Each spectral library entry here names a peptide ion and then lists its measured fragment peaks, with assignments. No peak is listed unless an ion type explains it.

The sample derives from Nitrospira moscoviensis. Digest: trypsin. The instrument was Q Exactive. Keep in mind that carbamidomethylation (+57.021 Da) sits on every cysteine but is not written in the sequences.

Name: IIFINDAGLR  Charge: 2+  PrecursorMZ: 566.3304
86.097   999 "immonium L/I"; 120.080   181 "immonium F"; 175.118   89 "y1"; 199.179   330 "a2"; 227.174   142 "b2"; 242.149   47 "int(AGL)"; 244.093   23 "int(DAG)"; 345.221   28 "y3"; 357.175   30 "int(DAGL)"; 416.260   140 "y4";
628.298   23 "y6-NH3"; 645.326   133 "y6"; 758.403   85 "y7"; 905.476   229 "y8"
Certainty: 99%